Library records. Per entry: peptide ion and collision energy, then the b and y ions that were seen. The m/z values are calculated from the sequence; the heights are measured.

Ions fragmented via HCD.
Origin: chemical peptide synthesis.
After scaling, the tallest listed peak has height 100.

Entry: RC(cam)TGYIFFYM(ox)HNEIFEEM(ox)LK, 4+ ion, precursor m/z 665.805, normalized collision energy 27
147.113 [4] <y(1)+>
238.108 [1] <b(4)++>
260.197 [4] <y(2)+>
319.639 [3] <b(5)++>
376.181 [3] <b(6)++>
406.697 [11] <y(6)++>
407.232 [2] <y(3)+>
449.716 [5] <b(7)++>
463.239 [3] <y(7)++>
475.208 [20] <b(4)+>
523.250 [1] <b(8)++>
536.275 [10] <y(4)+>
579.250 [4] <b(13)+++>
588.265 [3] <y(13)+++>
637.288 [5] <y(14)+++>
638.271 [100] <b(5)+>
653.311 [9] <y(10)++>
665.317 [26] <y(5)+>
726.828 [11] <y(11)++>
751.356 [77] <b(6)+>
803.850 [3] <b(12)++>
808.360 [34] <y(12)++>
812.386 [42] <y(6)+>
868.371 [31] <b(13)++>
881.894 [47] <y(13)++>
898.424 [23] <b(7)+>
924.913 [12] <b(14)++>
955.429 [44] <y(14)++>
1011.971 [2] <y(15)++>
1045.492 [3] <b(8)+>
1054.513 [2] <y(8)+>
1168.555 [3] <y(9)+>
1305.614 [2] <y(10)+>

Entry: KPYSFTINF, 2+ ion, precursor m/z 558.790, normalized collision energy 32
166.086 [95] <y(1)+>
280.129 [39] <y(2)+>
389.218 [8] <b(3)+>
476.250 [9] <b(4)+>
623.319 [27] <b(5)+>
724.366 [100] <b(6)+>
837.451 [64] <b(7)+>
951.493 [32] <b(8)+>

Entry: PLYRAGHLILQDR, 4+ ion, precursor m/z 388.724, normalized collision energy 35
175.119 [43] <y(1)+>
211.144 [7] <b(2)+>
265.814 [4] <b(7)+++>
266.148 [3] <y(4)++>
290.146 [13] <y(2)+>
329.687 [2] <b(6)++>
374.207 [1] <b(3)+>
398.217 [86] <b(7)++>
418.204 [47] <y(3)+>
454.759 [20] <b(8)++>
485.612 [3] <y(12)+++>
511.301 [2] <b(9)++>
530.309 [2] <b(4)+>
531.289 [100] <y(4)+>
644.373 [25] <y(5)+>
658.367 [18] <b(6)+>
671.373 [5] <y(11)++>
757.457 [4] <y(6)+>
795.426 [38] <b(7)+>
908.510 [2] <b(8)+>

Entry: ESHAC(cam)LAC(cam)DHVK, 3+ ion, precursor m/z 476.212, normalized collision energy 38
147.113 [57] <y(1)+>
192.124 [8] <y(3)++>
246.181 [29] <y(2)+>
293.108 [3] <b(5)++>
329.652 [13] <y(5)++>
354.141 [38] <b(3)+>
365.171 [5] <y(6)++>
383.240 [63] <y(3)+>
425.178 [49] <b(4)+>
498.267 [36] <y(4)+>
501.728 [4] <y(8)++>
585.209 [95] <b(5)+>
658.298 [100] <y(5)+>
698.293 [22] <b(6)+>
729.335 [74] <y(6)+>
769.330 [7] <b(7)+>
842.419 [14] <y(7)+>
1073.487 [8] <y(9)+>